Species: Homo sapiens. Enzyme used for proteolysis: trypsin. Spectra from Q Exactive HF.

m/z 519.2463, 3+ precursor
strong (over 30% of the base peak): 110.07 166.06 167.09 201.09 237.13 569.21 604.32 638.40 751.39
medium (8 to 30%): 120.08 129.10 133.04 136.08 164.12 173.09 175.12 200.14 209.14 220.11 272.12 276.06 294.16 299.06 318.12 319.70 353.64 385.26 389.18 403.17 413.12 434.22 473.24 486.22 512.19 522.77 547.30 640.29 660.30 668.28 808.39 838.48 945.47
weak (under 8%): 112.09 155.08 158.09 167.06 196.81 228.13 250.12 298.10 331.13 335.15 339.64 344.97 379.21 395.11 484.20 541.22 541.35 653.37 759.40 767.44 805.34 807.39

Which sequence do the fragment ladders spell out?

A neutral mass of 1554.717 Da follows from the precursor at m/z 519.2463 with charge 3+.

With water plus a proton (19.018) as the starting point, the y ladder from the C-terminus reads:
y1 175.12: +156.10 = R
y2 335.15: +160.03 = C(+57.02)
y3 434.22: +99.07 = V
y4 547.30: +113.08 = L/I
y5 604.32: +57.02 = G
y6 751.39: +147.07 = F
y7 945.47: +194.08 = H(+57.02)
The gap from the last y ion to the whole peptide (MH+) is 610.25, which corresponds to an unread stretch

b ions read from the N-terminal end; the starting point is a proton (1.007):
b2 237.13: +236.12 = tentatively H + V, order unknown
b4 512.19: +275.06 = tentatively C(+57.02) + D, order unknown
b6 805.34: +293.15 = tentatively H + R, order unknown

The complement of y 945.47 lies 99.07 from b 512.19: V

That gives <gap 236.12><gap 275.06>VH[Carbamidomethyl]FGLVC[Carbamidomethyl]R; these steps do not settle the rest. Any L could be I.

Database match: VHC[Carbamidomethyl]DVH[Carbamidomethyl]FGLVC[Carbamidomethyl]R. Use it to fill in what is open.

236.12 Da is VH, whose residues add up to 236.127.
275.06 Da is C[Carbamidomethyl]D, whose residues add up to 275.058.
Total: 1554.718 Da calculated, 1554.717 Da from the precursor.

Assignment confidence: very likely, 90%
Matched peaks:
* 110.07 = imm(H)
* 751.39 = y6
* 604.32 = y5
* 569.21 = internal C[Carbamidomethyl]DVH[Carbamidomethyl]
* 237.13 = b2
* 120.08 = imm(F)
* 175.12 = y1
* 660.30 = y10++
* 318.12 = y2-NH3
* 294.16 = internal VH[Carbamidomethyl]
* 473.24 = y7++
* 522.77 = y8++
* 512.19 = b4
* 486.22 = y11+++
* 209.14 = a2
* 403.17 = b6++
* 133.04 = imm(C(cam))
* 945.47 = y7
* 413.12 = internal HC[Carbamidomethyl]D
* 434.22 = y3
* 547.30 = y4
* 276.06 = internal C[Carbamidomethyl]D
* 335.15 = y2
* 158.09 = y1-NH3
* 805.34 = b6
* 112.09 = imm(R-NH3)
* 484.20 = a4
* 298.10 = internal HC[Carbamidomethyl]